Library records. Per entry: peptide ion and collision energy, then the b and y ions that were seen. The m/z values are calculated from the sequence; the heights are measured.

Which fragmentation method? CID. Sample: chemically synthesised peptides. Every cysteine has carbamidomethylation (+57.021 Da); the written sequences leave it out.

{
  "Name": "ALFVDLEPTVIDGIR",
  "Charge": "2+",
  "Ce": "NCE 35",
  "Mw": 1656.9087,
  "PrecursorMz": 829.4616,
  "mz": [288.203,332.197,345.224,387.229,431.265,460.251,500.277,546.292,573.336,614.333,659.376,663.867,672.404,737.401,773.452,788.419,870.504,885.472,986.519,999.547,1085.588,1112.631,1198.672,1227.658,1313.699,1326.726,1370.720,1473.795,1483.804],
  "intensity": [1.0,3.6,3.2,0.2,3.2,3.8,0.9,5.9,10.4,1.3,15.7,1.9,1.8,8.4,2.9,52.2,100.0,1.7,0.9,32.0,6.2,12.9,4.2,18.8,2.2,4.3,0.7,0.1,2.8],
  "label": ["y2+","b3+","y3+","y7++","b4+","y4+","y9++","b5+","y5+","y11++","b6+","y12++","y6+","y13++","y7+","b7+","y8+","b8+","b9+","y9+","b10+","y10+","b11+","y11+","b12+","y12+","b13+","y13+","b14+"]
}

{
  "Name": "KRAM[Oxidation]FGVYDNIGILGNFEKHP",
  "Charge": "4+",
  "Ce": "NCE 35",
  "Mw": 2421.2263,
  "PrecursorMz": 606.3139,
  "mz": [170.761,191.116,217.453,236.460,252.142,253.130,269.483,285.203,314.500,325.676,329.171,352.194,354.187,356.240,362.180,381.224,386.193,400.194,403.721,408.896,414.704,437.889,446.910,471.246,485.252,485.253,494.590,503.276,510.267,527.788,532.285,539.607,551.292,556.298,589.307,591.637,599.787,612.840,638.329,640.660,650.344,656.329,657.336,669.862,681.344,684.840,707.366,713.351,724.042,727.375,741.382,765.384,769.728,771.378,797.924,806.434,808.907,826.435,828.400,858.441,883.456,886.952,941.484,956.991,960.486,969.497,1021.512,1054.568,1069.522,1084.524,1085.559,1111.589,1147.573,1198.567,1224.674,1311.651,1338.716,1368.673,1453.743],
  "intensity": [0.5,1.8,2.0,2.3,2.5,6.1,2.9,6.0,6.1,5.8,9.6,9.6,6.9,3.5,5.5,17.9,5.4,3.8,23.6,3.6,9.1,9.4,6.0,35.8,22.2,22.2,16.1,18.5,12.1,20.3,21.4,36.7,22.2,81.9,73.5,79.6,5.3,6.8,15.3,13.5,17.2,33.4,23.9,43.6,11.6,95.4,19.6,11.9,13.2,79.7,98.4,31.2,64.5,18.8,19.8,23.3,100.0,32.2,52.2,28.4,10.8,13.3,18.5,5.8,4.6,5.3,13.5,4.4,1.1,6.2,13.4,4.4,0.3,0.5,0.2,0.6,0.1,0.3,0.1],
  "label": ["y4+++","y3++","b5+++","b6+++","b4++","y2+","b7+++","b2+","y8+++","b5++","y5++","y9+++","b6++","b3+","b9+++","y3+","y6++","b10+++","b7++","y11+++","y7++","b11+++","y12+++","y8++","b8++","y13+++","b13+++","b4+","y4+","y9++","b14+++","y14+++","b15+++","y10++","b16+++","y16+++","b10++","y11++","b17+++","y17+++","b5+","b11++","y5+","y12++","b18+++","b12++","b6+","y19+++","b19+++","y13++","b13++","y20+++","b20+++","y6+","b14++","b7+","y14++","b15++","y7+","y15++","b16++","y16++","y8+","b17++","y17++","b8+","b18++","y9+","y19++","b9+","b19++","y10+","y20++","b10+","y11+","b11+","y12+","b12+","y13+"]
}

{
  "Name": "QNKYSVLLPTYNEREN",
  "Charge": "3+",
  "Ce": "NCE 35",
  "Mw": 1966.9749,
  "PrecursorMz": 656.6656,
  "mz": [243.109,262.103,274.127,311.153,331.149,360.687,371.204,412.680,417.229,418.204,463.204,473.771,511.731,522.298,534.267,547.247,568.273,572.822,621.299,624.815,661.290,674.349,711.375,720.367,775.896,799.396,824.353,833.452,853.947,863.444,918.468,920.465,925.401,946.536,1022.454,1043.588,1135.538,1144.636,1248.622],
  "intensity": [1.0,0.7,0.1,0.5,0.2,0.6,1.9,1.8,9.8,3.8,1.2,31.8,100.0,3.7,1.9,4.2,19.0,4.4,2.9,4.4,3.7,0.9,3.6,2.5,4.3,3.4,7.9,16.0,3.3,1.4,15.5,1.3,5.8,45.2,57.9,0.2,1.7,0.4,0.1],
  "label": ["b2+","y2+","y4++","b5++","y5++","b6++","b3+","y6++","b7++","y3+","y7++","b8++","y8++","b9++","b4+","y4+","y9++","b10++","b5+","y10++","y5+","y11++","b12++","b6+","b13++","y13++","y6+","b7+","b14++","y14++","b15++","y15++","y7+","b8+","y8+","b9+","y9+","b10+","y10+"]
}

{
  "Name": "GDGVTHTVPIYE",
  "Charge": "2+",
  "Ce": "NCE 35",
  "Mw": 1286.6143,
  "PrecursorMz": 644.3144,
  "mz": [230.077,284.130,311.124,329.146,334.654,384.188,424.208,429.721,430.193,432.714,480.245,489.256,521.261,529.779,558.290,567.252,570.788,620.329,668.300,721.377,767.368,858.436,864.421,959.483,977.505,1058.552,1115.573,1140.568],
  "intensity": [0.1,0.2,34.2,0.8,0.1,0.3,1.3,0.1,0.5,0.2,1.0,1.6,97.3,0.2,1.4,1.1,59.6,1.2,1.3,0.7,100.0,0.8,2.3,5.5,57.3,0.1,0.2,14.1],
  "label": ["b3+","b6++","y2+","b4+","b7++","b8++","y3+","y7++","b5+","b9++","y8++","b10++","y4+","y9++","y10++","b6+","b11++","y5+","b7+","y6+","b8+","y7+","b9+","y8+","b10+","y9+","y10+","b11+"]
}

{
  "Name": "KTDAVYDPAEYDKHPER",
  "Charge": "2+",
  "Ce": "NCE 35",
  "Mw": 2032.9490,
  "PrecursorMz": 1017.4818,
  "mz": [304.162,345.177,401.214,416.214,481.235,515.282,537.254,538.273,572.773,621.299,627.288,666.368,678.346,678.813,748.849,781.395,793.373,817.378,845.397,890.425,902.910,944.458,953.434,961.463,1073.501,1090.505,1144.538,1241.591,1253.568,1356.618,1368.595,1496.690,1519.681,1618.750,1633.749,1689.787,1859.845,1905.861],
  "intensity": [0.2,0.7,5.0,0.7,0.1,4.7,0.1,5.8,0.1,2.5,0.2,24.7,3.6,3.6,0.2,2.7,64.0,0.7,5.1,0.2,4.6,7.2,10.0,1.4,1.4,3.0,1.0,100.0,1.8,9.8,14.3,3.3,9.5,1.9,1.9,1.8,1.0,0.1],
  "label": ["y2+","b3+","y3+","b4+","b9++","b5+","y8++","y4+","y9++","y10++","b11++","y5+","b6+","y11++","b13++","y6+","b7+","b14++","y14++","b8+","y15++","y7+","y16++","b9+","y8+","b10+","y9+","y10+","b11+","y11+","b12+","b13+","y12+","y13+","b14+","y14+","b16+","y16+"]
}

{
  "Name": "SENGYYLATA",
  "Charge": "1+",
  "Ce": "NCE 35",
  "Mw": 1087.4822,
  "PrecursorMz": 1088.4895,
  "mz": [388.146,538.287,551.210,701.350,714.273,758.372,827.357,872.415,898.394,999.442],
  "intensity": [0.7,18.9,5.2,0.5,18.0,1.0,44.1,8.7,83.8,100.0],
  "label": ["b4+","y5+","b5+","y6+","b6+","y7+","b7+","y8+","b8+","b9+"]
}

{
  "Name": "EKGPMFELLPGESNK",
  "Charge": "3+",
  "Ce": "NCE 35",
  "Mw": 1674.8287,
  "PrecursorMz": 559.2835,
  "mz": [239.119,258.145,261.156,272.133,315.166,316.156,348.188,372.698,410.189,412.219,429.240,466.731,477.230,493.761,523.273,534.252,543.260,567.295,600.310,631.305,681.342,690.328,708.347,744.389,765.369,773.900,819.371,857.473,932.455,986.515,1045.539,1133.584,1142.591],
  "intensity": [0.5,2.5,1.6,0.6,1.6,53.3,2.5,6.8,2.4,3.3,4.6,14.7,5.7,5.9,93.3,14.7,10.2,1.8,3.5,100.0,3.5,6.9,4.7,10.2,6.6,3.9,3.6,3.0,5.4,0.5,12.5,0.1,0.1],
  "label": ["y4++","b2+","y2+","b5++","b3+","y6++","y3+","y7++","b7++","b4+","y8++","b8++","y4+","y9++","b9++","y5+","b5+","y10++","b11++","y6+","y12++","b6+","b13++","y7+","b14++","y14++","b7+","y8+","b8+","y9+","b9+","y10+","b10+"]
}

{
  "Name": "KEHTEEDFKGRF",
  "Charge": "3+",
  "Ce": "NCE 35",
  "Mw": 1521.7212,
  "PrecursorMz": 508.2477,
  "mz": [166.086,190.108,198.106,254.156,258.145,313.151,322.187,327.690,377.672,379.209,385.203,395.204,435.185,449.725,496.251,507.304,514.246,564.770,572.767,601.278,625.294,633.299,654.372,679.328,697.820,754.337,769.399,869.364,898.442,1016.432,1027.484,1128.532,1144.527],
  "intensity": [3.8,0.1,0.4,9.2,4.2,0.5,1.4,100.0,3.5,40.6,9.9,3.1,8.9,19.1,26.6,0.2,1.0,10.8,2.2,2.4,8.9,59.8,11.2,17.7,60.3,7.6,2.6,36.0,2.6,2.6,2.2,2.5,0.1],
  "label": ["y1+","y3++","b3++","y4++","b2+","b5++","y2+","y5++","b6++","y3+","y6++","b3+","b7++","y7++","b4+","y4+","y8++","y9++","b9++","b10++","b5+","y10++","y5+","b11++","y11++","b6+","y6+","b7+","y7+","b8+","y8+","y9+","b9+"]
}

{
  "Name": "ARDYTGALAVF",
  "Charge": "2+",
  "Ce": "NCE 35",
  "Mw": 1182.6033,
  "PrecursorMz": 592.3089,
  "mz": [166.086,228.146,265.155,304.145,332.656,336.192,343.172,424.717,449.276,460.235,506.236,509.769,520.313,577.334,607.283,664.305,678.382,735.342,841.445,848.426,919.463,956.472,1018.532],
  "intensity": [0.1,0.2,5.9,0.1,0.1,1.6,0.1,2.5,1.5,36.9,0.6,100.0,0.1,0.7,0.7,0.2,0.4,2.4,0.1,5.8,22.0,0.4,4.9],
  "label": ["y1+","b2+","y2+","b5++","b6++","y3+","b3+","b8++","y4+","b9++","b4+","b10++","y5+","y6+","b5+","b6+","y7+","b7+","y8+","b8+","b9+","y9+","b10+"]
}

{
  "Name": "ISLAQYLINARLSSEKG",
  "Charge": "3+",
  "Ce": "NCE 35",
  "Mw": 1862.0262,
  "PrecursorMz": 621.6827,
  "mz": [201.123,204.134,254.124,314.207,333.177,385.245,420.209,424.235,481.257,507.241,513.303,537.799,594.341,675.872,676.366,678.904,722.420,739.902,765.936,775.420,776.426,789.451,830.457,831.962,847.463,875.478,894.504,902.535,961.506,1016.578,1074.590,1087.615,1187.674,1243.716,1350.738],
  "intensity": [3.2,0.5,0.3,2.1,0.3,2.2,0.8,2.2,6.4,1.9,4.7,11.8,24.0,27.3,27.3,1.0,0.8,43.1,1.3,57.2,18.2,4.3,2.2,100.0,9.8,51.5,1.3,0.9,0.6,1.5,0.7,0.6,0.1,0.2,0.1],
  "label": ["b2+","y2+","y5++","b3+","y3+","b4+","y4+","y8++","y9++","y5+","b5+","y10++","y11++","y12++","b6+","b12++","b13++","y13++","b14++","y14++","y7+","b7+","b15++","y15++","y8+","y16++","b16++","b8+","y9+","b9+","y10+","b10+","y11+","b11+","y12+"]
}

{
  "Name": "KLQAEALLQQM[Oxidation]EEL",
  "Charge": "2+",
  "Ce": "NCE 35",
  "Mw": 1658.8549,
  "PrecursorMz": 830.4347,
  "mz": [242.186,261.145,370.245,390.187,434.269,441.282,498.298,537.222,562.327,570.325,635.845,641.362,665.281,700.366,754.446,764.887,793.340,867.530,906.424,995.588,1019.508,1090.545,1123.647,1219.588,1270.682,1290.625,1399.725,1418.683,1528.768,1531.767],
  "intensity": [1.1,0.7,4.1,2.4,0.5,4.6,2.0,10.1,1.3,17.0,5.4,25.4,29.6,18.3,58.4,69.1,53.8,100.0,40.2,54.8,21.0,14.4,21.6,5.7,11.9,7.0,9.9,4.4,0.4,0.3],
  "label": ["b2+","y2+","b3+","y3+","b8++","b4+","b9++","y4+","b10++","b5+","b11++","b6+","y5+","b12++","b7+","b13++","y6+","b8+","y7+","b9+","y8+","y9+","b10+","y10+","b11+","y11+","b12+","y12+","b13+","y13+"]
}

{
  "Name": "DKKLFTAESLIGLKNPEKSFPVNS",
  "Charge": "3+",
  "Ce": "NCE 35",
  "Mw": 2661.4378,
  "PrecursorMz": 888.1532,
  "mz": [319.161,367.216,372.224,416.214,454.230,467.256,485.308,563.282,567.314,623.825,623.856,632.377,650.314,652.366,680.367,708.878,708.909,733.424,765.420,772.956,778.409,804.461,821.962,829.977,865.478,878.504,907.452,929.999,933.504,943.025,965.518,1004.505,1007.073,1016.042,1020.536,1050.589,1089.576,1118.548,1124.123,1133.620,1146.118,1172.649,1210.165,1222.183,1246.643,1246.704,1303.726,1359.727,1416.748,1416.810,1529.832,1544.905,1642.916,1658.948,1729.948,1756.000,1858.991,1930.028],
  "intensity": [0.6,0.6,5.1,26.4,1.3,6.9,10.7,7.0,3.4,13.4,13.4,10.6,4.3,8.2,3.1,20.0,20.0,6.5,10.7,31.1,11.4,5.1,36.5,34.8,15.2,12.6,3.8,7.0,9.8,9.2,14.2,34.5,13.7,36.1,5.8,7.8,72.0,29.4,100.0,6.5,87.1,5.5,65.6,29.6,17.9,17.9,4.4,2.7,15.3,15.3,1.8,2.5,1.7,0.8,0.5,0.1,0.6,0.1],
  "label": ["y3+","b6++","b3+","y4+","y8++","b8++","b4+","y5+","b10++","y11++","b11++","b5+","y6+","b12++","y12++","y13++","b13++","b6+","y14++","b14++","y7+","b7+","y15++","b15++","y16++","b16++","y8+","y17++","b8+","b17++","y18++","y9+","b18++","y19++","b9+","b19++","y20++","y10+","b20++","b10+","y21++","b21++","y22++","b22++","y11+","b11+","b12+","y12+","y13+","b13+","y14+","b14+","y15+","b15+","y16+","b16+","y17+","y18+"]
}

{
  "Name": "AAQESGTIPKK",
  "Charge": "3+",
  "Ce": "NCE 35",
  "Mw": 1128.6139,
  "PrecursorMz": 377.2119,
  "mz": [138.108,143.081,147.113,186.634,243.176,271.140,275.208,293.700,322.211,372.261,400.183,430.248,485.345,487.215,492.261,494.277,529.796,544.236,586.392,643.414,645.284,730.446,758.368,855.421],
  "intensity": [0.1,16.8,2.4,1.5,1.7,2.9,0.5,2.1,3.3,9.1,3.4,22.5,85.8,5.0,10.8,100.0,17.2,0.4,1.8,0.7,1.8,1.1,0.1,0.1],
  "label": ["y2++","b2+","y1+","y3++","y4++","b3+","y2+","y5++","y6++","y3+","b4+","y8++","y4+","b5+","b10++","y9++","y10++","b6+","y5+","y6+","b7+","y7+","b8+","b9+"]
}